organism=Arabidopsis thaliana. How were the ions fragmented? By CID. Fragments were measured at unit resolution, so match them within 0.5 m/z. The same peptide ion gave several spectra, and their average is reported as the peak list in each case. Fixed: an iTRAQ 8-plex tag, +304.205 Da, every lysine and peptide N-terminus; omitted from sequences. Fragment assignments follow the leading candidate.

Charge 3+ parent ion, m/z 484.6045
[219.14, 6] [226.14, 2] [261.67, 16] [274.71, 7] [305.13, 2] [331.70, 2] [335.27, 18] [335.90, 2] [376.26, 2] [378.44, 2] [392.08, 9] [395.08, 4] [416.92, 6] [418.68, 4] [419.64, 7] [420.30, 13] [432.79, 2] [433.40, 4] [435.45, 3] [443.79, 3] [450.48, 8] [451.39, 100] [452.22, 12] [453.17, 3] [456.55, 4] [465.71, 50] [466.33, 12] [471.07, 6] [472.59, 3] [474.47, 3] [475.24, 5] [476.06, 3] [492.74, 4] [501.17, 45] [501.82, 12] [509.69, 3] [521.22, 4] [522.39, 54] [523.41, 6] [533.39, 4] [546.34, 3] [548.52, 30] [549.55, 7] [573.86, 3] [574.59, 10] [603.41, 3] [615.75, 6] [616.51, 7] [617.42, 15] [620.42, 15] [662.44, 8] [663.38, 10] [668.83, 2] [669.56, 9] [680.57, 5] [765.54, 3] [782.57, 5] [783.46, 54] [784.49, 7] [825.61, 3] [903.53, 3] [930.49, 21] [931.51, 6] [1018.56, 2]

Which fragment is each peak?
- y2²⁺, 261.67
- y3²⁺, 335.27
- b1, 376.26
- b4²⁺, 392.08
- y4²⁺, 416.92
- y1-H2O, 433.40
- y1, 451.39
- y1 13C, 452.22
- b5²⁺, 465.71
- b6²⁺, 501.17
- y2, 522.39
- y2 13C, 523.41
- b3, 620.42
- y3, 669.56
- b4, 783.46
- b4 13C, 784.49
- b5, 930.49
- b5 13C, 931.51

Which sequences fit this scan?
ADEYFAK (98%)

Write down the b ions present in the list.
b1, b3, b4, b5 and b6.

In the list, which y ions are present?
y1, y2, y3 and y4.

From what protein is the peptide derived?
Large ribosomal subunit protein uL15c (RPL15, P25873), residues 254 to 260.

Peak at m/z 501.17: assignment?
m/z 501.17 represents b6²⁺, namely the first 6 residues (ADEYFA), charge 2+.